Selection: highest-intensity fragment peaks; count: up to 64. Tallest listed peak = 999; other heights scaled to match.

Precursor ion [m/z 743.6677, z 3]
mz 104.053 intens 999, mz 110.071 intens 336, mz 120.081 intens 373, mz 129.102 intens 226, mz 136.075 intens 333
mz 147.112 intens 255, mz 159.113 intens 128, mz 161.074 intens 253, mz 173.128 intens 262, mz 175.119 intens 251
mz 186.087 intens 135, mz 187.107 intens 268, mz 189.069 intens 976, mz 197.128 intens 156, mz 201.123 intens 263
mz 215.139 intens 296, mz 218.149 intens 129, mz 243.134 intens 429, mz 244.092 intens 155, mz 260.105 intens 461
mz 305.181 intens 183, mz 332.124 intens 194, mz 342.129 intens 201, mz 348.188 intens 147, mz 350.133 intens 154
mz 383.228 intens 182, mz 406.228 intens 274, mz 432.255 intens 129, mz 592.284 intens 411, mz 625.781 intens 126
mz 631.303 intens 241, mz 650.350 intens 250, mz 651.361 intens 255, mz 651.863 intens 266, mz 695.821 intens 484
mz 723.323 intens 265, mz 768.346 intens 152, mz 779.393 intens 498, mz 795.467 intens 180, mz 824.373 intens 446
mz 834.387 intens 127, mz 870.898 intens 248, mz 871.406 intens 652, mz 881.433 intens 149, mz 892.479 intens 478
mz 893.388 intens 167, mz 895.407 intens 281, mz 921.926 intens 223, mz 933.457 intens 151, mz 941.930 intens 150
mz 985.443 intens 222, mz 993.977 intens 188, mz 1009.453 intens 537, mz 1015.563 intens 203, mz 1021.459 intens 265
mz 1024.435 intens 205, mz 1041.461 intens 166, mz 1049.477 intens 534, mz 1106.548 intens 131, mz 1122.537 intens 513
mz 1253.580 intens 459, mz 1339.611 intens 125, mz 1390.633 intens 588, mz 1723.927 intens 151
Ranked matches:
1. MGASTEYVHMLNATMC[Carbamidomethyl]AVSR: 0.99
Modifications: carbamidomethylation on C16; Precursor error: -1.5 ppm; From protein: serine--tRNA ligase (LOC116300296, A0A6P8IA72); Order not shown by the fragments: T5-V8, A17-S19
Identified fragments:
104.053 immonium M
189.069 b2
1390.633 y12
1009.453 y9
1049.477 y19 2+
1122.537 y10
695.821 y12 2+
260.105 b3
1253.580 y11
824.373 y7
592.284 y5
110.071 immonium H
136.075 immonium Y
895.407 y8
187.107 internal VS
723.323 y6
161.074 a2
175.119 y1
985.443 y17 2+
941.930 y16 2+
186.087 internal NA
432.255 y4
159.113 internal VS-CO

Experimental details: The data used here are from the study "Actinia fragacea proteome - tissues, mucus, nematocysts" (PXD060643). The sample material stems from Actinia fragacea. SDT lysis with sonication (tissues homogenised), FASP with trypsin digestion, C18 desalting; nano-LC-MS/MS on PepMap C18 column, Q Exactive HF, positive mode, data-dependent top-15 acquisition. The digestion used trypsin. Data were collected on Q Exactive HF.